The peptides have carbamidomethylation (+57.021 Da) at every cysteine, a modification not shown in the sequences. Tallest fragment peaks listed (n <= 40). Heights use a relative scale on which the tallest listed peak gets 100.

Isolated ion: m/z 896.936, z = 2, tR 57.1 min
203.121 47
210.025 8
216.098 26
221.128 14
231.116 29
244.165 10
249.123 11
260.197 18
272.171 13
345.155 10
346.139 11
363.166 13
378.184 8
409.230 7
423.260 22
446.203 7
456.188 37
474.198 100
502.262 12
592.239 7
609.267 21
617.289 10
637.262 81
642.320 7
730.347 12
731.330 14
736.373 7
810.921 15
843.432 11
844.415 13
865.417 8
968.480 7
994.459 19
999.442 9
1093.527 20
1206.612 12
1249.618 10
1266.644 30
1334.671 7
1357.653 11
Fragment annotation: {"736.373": "y6", "865.417": "y7 +E", "994.459": "y8 +E", "1093.527": "y9 +V", "1206.612": "y10 +L", "1334.671": "y11 +Q"}
Putative IDs: {"QMAQQLVEETQGFQR": "90%"}
Mods: none
Molecular formula: C75H121N23O26S
Monoisotopic mass: 1791.8574 Da
Explained intensity: 10%
Source protein: Plectin (Plec, Q9QXS1)
Location: 2497-2511
Species: Mus musculus
Precursor neutral mass: 1791.857 Da
Specificity: one end was not made by the enzyme
Residues whose order the peaks leave open: Q1-Q4, T10-R15

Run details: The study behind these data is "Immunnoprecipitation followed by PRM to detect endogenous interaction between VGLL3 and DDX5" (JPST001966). Sample from Mus musculus. The sample was digested using trypsin. Fragmentation method: HCD.